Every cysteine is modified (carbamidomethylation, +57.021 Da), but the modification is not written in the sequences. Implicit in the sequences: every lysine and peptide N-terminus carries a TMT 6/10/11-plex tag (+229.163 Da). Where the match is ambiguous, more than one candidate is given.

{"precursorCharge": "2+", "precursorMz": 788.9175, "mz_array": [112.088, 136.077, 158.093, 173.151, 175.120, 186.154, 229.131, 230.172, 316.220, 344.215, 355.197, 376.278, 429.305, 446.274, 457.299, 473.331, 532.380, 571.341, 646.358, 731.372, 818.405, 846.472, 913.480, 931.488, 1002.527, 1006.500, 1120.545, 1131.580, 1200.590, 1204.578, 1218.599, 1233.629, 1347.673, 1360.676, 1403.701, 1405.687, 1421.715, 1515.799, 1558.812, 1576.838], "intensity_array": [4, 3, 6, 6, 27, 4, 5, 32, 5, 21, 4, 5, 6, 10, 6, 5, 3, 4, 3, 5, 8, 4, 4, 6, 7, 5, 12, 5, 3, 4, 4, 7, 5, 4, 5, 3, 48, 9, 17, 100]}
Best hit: NINCSIAESIAR [99%]
Molecular formula: C62[13C]4H114N19[15N]O22S
Theoretical neutral mass: 1575.8242 Da
Intensity explained: 71%
Bond coverage: 10 of 11
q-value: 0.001
Protein: hydroxymethylglutaryl-CoA lyase (H16_A0186, Q0KF83)
Residues: 112-123
Taxon: Cupriavidus necator
Residues the ladder does not order: I10-A11
Annotation:
112.088 → imm. R-NH3
158.093 → y1-NH3
175.120 → y1
229.131 → y2-NH3
230.172 → tag ion
316.220 → a1
344.215 → b1
429.305 → a2
446.274 → y4
457.299 → b2
571.341 → b3
646.358 → y6
731.372 → b4
818.405 → b5
846.472 → y8
913.480 → b6-H2O
931.488 → b6
1002.527 → b7
1006.500 → y9
1120.545 → y10
1131.580 → b8
1200.590 → b9-H2O
1218.599 → b9
1233.629 → y11
1576.838 → precursor

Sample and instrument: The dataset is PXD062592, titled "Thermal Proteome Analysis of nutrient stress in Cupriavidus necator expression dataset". This one is from Cupriavidus necator H16. Sample details: strain: H16; material: cells. Cleaved with trypsin. The instrument used was Q Exactive. Multiply charged fragments may be listed at their singly charged m/z, since the data were charge-deconvoluted.